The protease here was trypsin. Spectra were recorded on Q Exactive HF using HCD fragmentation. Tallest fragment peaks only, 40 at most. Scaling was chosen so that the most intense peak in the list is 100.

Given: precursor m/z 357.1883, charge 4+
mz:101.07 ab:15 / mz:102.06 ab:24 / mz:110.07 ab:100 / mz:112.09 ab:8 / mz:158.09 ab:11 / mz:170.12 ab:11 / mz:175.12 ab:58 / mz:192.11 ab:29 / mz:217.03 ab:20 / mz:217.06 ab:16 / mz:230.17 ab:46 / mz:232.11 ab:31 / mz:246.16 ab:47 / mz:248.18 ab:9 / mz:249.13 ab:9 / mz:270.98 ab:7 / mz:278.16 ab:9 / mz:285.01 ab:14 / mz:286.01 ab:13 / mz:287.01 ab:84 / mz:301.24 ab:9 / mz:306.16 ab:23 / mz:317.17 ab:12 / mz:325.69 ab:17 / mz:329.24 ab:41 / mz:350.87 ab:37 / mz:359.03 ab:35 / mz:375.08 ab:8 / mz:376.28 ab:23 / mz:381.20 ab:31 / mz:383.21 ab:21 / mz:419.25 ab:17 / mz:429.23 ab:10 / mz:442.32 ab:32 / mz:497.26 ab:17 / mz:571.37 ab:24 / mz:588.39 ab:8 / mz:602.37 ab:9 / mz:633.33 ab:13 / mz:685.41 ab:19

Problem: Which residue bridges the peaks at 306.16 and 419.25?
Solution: Spacing 113.09 -> leucine or isoleucine (L/I), residue mass 113.08.

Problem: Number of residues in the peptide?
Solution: 9 residues.

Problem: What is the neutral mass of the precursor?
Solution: Applying (m/z − 1.00728) × 4 yields 1424.724 Da.

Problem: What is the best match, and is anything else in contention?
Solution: [TMT6plex]-HEHQVM[Oxidation]LMR, 99%

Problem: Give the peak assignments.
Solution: 101.07 Q immonium, 102.06 E immonium, 110.07 H immonium, 112.09 R-NH3 immonium, 158.09 y_1-NH3, 175.12 y_1, 230.17 intact tag, 306.16 y_2, 317.17 b_3^2+, 381.20 b_4^2+, 419.25 y_3, 633.33 b_3
Looks chimeric with: [TMT6plex]-VLENHAR, 3+, precursor 356.54. Ions: 246.16 y_2, 383.21 y_3, 442.32 b_2, 497.26 y_4, 571.37 b_3, 685.41 b_4